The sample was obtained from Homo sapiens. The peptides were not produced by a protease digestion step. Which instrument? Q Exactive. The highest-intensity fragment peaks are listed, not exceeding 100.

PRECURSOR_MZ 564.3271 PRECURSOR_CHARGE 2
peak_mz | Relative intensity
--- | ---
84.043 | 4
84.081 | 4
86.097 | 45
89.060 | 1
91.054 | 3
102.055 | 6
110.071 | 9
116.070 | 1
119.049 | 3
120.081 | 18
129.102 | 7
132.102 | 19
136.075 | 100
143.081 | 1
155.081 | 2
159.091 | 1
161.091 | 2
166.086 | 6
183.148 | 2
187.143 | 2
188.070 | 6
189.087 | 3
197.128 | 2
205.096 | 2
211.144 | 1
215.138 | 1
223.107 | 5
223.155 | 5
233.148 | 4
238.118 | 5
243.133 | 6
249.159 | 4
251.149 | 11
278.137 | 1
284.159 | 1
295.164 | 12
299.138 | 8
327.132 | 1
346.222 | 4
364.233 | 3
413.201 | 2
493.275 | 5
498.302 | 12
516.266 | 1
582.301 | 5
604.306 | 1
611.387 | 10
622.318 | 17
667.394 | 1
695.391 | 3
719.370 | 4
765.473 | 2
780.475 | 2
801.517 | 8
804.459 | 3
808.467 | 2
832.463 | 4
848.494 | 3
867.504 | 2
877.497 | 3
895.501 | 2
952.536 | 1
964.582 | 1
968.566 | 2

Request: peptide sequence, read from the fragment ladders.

Precursor: m/z 564.3271; charge: 2+; neutral mass: 1126.640 Da.

The y ions, taken from the C-terminus, build up from water plus a proton (19.018):
y1 132.102: +113.084 = L/I
y2 233.148: +101.046 = T
y 801.517: +568.369 = an open gap
y 964.582: +163.065 = Y
Whole peptide (MH+) minus the last y ion: 163.06 = Y

We read the b series from the N-terminus, starting from a proton (1.007):
b2 327.132: +326.125 = a gap consistent with Y + Y
b4 582.301: +255.169 = a gap that could be R + V
b5 695.391: +113.090 = L/I
b6 808.467: +113.076 = L/I
b7 895.501: +87.034 = S
What is left from the last b ion to MH+ less water: 214.14 = a gap that could be L/I + T

Combined: YY[255.169 Da]LLSTL. These steps give only the mass of each gap. L is written for L/I.

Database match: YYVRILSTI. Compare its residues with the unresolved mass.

Gap 255.169 -> VR (255.170)
Calculated mass 1126.639 Da; observed 1126.640 Da.

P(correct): 99%
Assigned peaks:
- y1, 132.102
- y2, 233.148
- y7, 801.517
- y8, 964.582
- b2, 327.132
- b4, 582.301
- b5, 695.391
- b6, 808.467
- b7, 895.501
- y2-H2O, 215.138
- b7-H2O, 877.497
- a2, 299.138
- a5, 667.394
- a6, 780.475
- a7, 867.504
- internal-ST-CO, 161.091
- internal-ST, 189.087
- imm(L/I), 86.097
- imm(Y), 136.075
Further peaks fit a co-eluting peptide: HLLEEPIYL (2+, m/z 563.81): b2 251.149, y2 295.164, b3 364.233, b4 493.275, b5 622.318, b6 719.370